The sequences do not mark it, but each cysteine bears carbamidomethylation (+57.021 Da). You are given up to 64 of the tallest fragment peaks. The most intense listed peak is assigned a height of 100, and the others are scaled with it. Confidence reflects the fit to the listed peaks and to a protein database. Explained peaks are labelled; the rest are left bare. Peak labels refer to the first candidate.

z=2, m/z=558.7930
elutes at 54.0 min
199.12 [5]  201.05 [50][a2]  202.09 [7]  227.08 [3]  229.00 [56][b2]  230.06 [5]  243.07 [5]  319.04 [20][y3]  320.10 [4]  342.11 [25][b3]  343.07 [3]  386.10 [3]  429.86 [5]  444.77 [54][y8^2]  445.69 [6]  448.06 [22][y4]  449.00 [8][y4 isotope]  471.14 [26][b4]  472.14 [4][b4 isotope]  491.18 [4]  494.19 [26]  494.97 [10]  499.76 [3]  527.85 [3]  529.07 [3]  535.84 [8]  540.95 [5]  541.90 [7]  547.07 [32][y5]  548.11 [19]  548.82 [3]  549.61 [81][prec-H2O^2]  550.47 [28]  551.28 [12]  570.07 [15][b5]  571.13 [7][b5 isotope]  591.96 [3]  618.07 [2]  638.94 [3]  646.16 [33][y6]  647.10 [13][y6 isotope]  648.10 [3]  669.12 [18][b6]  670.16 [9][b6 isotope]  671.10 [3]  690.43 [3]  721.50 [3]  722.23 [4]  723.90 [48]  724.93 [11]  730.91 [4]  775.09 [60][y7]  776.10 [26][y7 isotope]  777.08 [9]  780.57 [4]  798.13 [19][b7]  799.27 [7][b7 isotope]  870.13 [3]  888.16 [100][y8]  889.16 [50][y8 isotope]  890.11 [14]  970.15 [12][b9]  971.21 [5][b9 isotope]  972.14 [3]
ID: DIIEVVEGDK
Est. probability: 99%
Could also be: none found
PTMs: none
Elemental formula: C48H81N11O19
Monoisotopic mass: 1115.5710 Da
Mass error: +0.4 ppm
Intensity explained: 72%
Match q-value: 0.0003

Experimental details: Cleaved with trypsin. Acquired with CID fragmentation. Fragments were measured at unit resolution, so match them within 0.5 m/z.